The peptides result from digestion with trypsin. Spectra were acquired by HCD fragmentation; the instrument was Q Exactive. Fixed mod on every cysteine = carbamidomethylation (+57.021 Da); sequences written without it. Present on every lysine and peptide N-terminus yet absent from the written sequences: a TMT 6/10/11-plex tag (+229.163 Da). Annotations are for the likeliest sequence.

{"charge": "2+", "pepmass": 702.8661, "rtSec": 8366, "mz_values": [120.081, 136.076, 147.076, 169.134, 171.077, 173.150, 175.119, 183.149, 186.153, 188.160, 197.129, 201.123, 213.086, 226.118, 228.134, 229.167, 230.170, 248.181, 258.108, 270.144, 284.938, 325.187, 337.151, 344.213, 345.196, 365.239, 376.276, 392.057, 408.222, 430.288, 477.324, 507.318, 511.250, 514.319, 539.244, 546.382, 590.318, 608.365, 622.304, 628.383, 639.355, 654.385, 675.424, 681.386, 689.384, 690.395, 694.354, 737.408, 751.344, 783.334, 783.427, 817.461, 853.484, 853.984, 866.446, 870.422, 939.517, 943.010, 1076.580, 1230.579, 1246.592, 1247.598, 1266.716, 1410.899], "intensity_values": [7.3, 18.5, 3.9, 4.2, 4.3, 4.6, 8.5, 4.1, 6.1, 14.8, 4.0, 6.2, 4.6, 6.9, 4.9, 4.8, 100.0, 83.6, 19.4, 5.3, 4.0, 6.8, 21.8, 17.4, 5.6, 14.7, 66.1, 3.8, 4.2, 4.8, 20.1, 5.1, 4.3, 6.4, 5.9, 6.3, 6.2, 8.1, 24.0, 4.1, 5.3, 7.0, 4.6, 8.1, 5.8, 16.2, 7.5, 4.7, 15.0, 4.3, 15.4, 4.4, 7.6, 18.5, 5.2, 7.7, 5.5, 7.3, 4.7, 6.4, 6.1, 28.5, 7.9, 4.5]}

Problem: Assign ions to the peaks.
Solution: {"F immonium": 120.081, "Y immonium": 136.076, "cleaved tag": 230.170, "b1+": 344.213, "y1+": 376.276, "y2+": 507.318, "b3+": 622.304, "y3+": 654.385, "precursor-NH3++": 694.354, "b4+": 751.344, "y4+": 783.427}

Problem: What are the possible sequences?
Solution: NYDEFMK (prob. 95%)